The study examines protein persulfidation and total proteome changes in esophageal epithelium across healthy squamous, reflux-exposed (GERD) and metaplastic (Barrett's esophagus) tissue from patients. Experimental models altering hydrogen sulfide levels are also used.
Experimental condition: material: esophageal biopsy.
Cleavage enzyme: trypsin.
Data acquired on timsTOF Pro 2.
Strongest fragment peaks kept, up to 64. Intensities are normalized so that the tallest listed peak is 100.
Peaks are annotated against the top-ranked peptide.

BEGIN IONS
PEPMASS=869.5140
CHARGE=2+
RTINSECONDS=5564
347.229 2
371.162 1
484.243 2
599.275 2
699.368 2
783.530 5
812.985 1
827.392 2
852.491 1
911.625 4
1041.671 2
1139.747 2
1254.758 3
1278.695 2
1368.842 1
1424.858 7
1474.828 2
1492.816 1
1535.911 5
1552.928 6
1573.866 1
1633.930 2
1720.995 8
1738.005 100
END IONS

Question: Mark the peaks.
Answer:
m/z 347.229: y3
m/z 371.162: b4
m/z 484.243: b5
m/z 599.275: b6
m/z 783.530: y7
m/z 827.392: b8
m/z 911.625: y8
m/z 1139.747: y10
m/z 1254.758: y11
m/z 1278.695: b12
m/z 1424.858: y13
m/z 1474.828: b14-H2O
m/z 1492.816: b14
m/z 1535.911: y14-NH3
m/z 1552.928: y14
m/z 1573.866: b15-H2O
m/z 1738.005: precursor

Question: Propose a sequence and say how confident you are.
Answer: NAQGLDVEKPLILTVK (almost certain)

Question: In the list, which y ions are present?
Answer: y3, y7, y8, y10, y11, y13 and y14.

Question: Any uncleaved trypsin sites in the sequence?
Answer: None present.